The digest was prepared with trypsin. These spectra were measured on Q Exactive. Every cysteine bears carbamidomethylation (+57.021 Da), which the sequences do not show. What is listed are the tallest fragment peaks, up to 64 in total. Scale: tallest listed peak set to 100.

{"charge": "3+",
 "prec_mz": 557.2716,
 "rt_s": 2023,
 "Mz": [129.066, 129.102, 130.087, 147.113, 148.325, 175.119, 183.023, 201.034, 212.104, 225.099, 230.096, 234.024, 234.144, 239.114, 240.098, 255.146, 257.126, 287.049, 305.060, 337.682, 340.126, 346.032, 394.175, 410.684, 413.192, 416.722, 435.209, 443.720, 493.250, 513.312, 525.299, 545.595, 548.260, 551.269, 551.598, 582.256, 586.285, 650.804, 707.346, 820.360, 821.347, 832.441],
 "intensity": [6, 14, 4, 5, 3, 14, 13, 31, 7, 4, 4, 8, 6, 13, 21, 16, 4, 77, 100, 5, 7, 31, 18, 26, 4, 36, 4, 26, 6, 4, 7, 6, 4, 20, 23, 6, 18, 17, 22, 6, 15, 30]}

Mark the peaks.
| m/z | ion |
|---|---|
| 147.11 | y1 |
| 234.14 | y2 |
| 394.18 | y3 |
| 493.25 | y4 |
| 832.44 | y7 |
| 416.72 | y7²⁺ |
| 650.80 | y11²⁺ |
| 707.35 | y12²⁺ |
| 257.13 | b2 |
| 586.29 | b5 |
| 129.10 | y1-H2O |
| 130.09 | y1-NH3 |
| 239.11 | b2-H2O |
| 240.10 | b2-NH3 |
| 820.36 | b7-H2O |
| 821.35 | b7-NH3 |
| 410.68 | b7-H2O²⁺ |
| 551.27 | p-H2O³⁺ |
| 551.60 | p-NH3³⁺ |
| 212.10 | internal PN |
| 225.10 | internal SH |
| 340.13 | internal SHD |

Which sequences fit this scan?
QQIESHDPNKVCSK - 0.99

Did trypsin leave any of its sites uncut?
1 missed, following K10.

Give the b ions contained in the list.
b2 and b5.

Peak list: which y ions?
y1, y2, y3, y4, y7, y11 and y12.